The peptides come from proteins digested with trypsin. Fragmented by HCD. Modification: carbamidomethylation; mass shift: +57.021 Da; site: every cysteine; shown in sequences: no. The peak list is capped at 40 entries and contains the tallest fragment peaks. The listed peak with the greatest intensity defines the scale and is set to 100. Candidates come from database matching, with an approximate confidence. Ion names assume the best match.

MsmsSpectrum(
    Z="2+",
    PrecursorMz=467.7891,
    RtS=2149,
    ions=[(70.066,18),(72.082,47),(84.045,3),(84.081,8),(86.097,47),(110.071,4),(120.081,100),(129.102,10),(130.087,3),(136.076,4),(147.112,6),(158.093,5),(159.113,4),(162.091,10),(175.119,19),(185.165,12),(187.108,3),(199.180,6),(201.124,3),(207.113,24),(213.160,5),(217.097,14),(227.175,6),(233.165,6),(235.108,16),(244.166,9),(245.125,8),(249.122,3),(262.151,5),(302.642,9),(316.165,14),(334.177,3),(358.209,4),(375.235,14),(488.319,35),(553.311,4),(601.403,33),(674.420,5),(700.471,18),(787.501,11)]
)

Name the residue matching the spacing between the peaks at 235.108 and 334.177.
The spacing of 99.069 matches valine (V), whose residue mass is 99.068.

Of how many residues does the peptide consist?
Peptide length = 8 residues.

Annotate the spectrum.
175.119 = y1 +R, 262.151 = y2 +S, 375.235 = y3 +L, 488.319 = y4 +L, 601.403 = y5 +I, 700.471 = y6 +V, 787.501 = y7 +S, 235.108 = b2 +FS, 334.177 = b3 +V, 158.093 = y1-NH3, 245.125 = y2-NH3, 358.209 = y3-NH3, 217.097 = b2-H2O, 316.165 = b3-H2O, 207.113 = a2, 159.113 = int. SV-CO, 185.165 = int. VI-CO, 187.108 = int. SV, 199.180 = int. IL-CO, 201.124 = int. LS, 213.160 = int. VI, 227.175 = int. IL, 72.082 = imm V, 86.097 = imm L/I, 120.081 = imm F

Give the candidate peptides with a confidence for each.
FSVILLSR, probability 99%

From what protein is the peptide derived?
Epidermal growth factor receptor kinase (EmuJ_000099700, A0A087VYN4), residues 324 to 331.